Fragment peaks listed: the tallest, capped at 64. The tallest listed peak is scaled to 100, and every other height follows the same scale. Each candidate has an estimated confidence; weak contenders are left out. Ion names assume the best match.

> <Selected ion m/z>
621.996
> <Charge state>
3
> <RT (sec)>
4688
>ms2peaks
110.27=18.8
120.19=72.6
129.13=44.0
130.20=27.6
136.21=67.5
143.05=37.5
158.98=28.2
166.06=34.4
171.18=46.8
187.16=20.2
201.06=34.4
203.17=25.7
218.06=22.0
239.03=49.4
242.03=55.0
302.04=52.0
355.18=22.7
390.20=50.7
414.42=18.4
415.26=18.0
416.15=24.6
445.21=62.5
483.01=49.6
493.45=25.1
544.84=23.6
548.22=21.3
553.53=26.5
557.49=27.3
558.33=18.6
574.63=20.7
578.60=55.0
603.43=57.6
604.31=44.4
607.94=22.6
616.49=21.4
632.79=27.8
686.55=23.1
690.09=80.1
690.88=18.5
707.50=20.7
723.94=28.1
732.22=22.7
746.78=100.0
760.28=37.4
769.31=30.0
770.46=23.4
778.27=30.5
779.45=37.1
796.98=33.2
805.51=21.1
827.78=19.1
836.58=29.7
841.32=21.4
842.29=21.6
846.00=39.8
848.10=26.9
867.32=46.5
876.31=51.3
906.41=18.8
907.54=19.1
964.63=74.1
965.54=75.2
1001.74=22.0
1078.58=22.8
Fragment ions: 746.78 y14++; 690.09 y13++; 964.63 y9; 120.19 imm F; 445.21 y4; 876.31 y17++; 483.01 y9++; 171.18 b2; 129.13 y1-H2O; 143.05 a2; 796.98 y15++; 778.27 y7; 632.79 y12++; 355.18 b4-H2O; 218.06 y2; 707.50 y6; 907.54 y8
Best hit: LGTTIDDAIGEAFDKVAK
Match probability: 0.99
Other contenders: n/a
Modifications: none
Matched intensity: 35%
Bond coverage: 12 of 17
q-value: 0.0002
Protein match: tRNA N6-adenosine threonylcarbamoyltransferase (tsaD, A9W0N8)
Location: 157-174
Taxon: Methylorubrum extorquens
Order not fixed by the main ion series: D7-I9, F13-D14, K15-V16, A17-K18

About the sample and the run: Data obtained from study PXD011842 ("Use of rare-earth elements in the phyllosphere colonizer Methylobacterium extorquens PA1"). Organism: Methylorubrum extorquens PA1. Experimental condition: strain: PA1; material: bacterial cells. The protein sample was treated with trypsin for digestion. The instrument in this experiment was Orbitrap Fusion; ions were fragmented by HCD. Fragment tolerance: 0.5 m/z.